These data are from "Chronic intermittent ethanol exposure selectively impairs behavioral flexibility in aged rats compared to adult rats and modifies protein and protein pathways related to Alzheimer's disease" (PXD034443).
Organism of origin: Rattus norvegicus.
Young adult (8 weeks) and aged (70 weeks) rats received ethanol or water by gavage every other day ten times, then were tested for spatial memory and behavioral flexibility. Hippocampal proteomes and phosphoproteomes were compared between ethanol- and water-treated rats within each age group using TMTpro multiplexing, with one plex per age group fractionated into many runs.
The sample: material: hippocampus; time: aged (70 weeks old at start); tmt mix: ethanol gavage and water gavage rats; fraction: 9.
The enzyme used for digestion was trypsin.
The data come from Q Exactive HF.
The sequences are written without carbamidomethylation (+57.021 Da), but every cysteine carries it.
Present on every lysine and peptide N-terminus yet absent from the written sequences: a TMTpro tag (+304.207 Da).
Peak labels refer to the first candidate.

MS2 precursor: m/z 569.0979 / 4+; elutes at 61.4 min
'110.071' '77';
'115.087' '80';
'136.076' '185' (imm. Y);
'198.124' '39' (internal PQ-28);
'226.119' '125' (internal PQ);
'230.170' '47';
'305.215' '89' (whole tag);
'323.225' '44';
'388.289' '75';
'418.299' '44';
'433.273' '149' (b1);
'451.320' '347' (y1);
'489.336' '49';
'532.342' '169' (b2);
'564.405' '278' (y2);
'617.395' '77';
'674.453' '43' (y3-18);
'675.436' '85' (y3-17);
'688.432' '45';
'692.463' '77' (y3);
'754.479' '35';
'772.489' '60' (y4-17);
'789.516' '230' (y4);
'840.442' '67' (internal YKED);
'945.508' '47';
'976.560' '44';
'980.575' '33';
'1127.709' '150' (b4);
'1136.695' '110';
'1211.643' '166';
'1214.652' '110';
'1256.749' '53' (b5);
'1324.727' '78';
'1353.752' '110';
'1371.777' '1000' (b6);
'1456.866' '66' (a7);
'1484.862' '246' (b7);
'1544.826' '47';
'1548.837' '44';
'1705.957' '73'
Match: QVYKEDLPQLK
Match confidence: 0.99
Close rivals: none
PTMs: only the fixed ones
Molecular formula: C86[13C]21H176N18[15N]6O28
Error: +0.5 ppm
Cleavages seen: 9 of 10
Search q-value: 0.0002
Observed mass: 2272.362 Da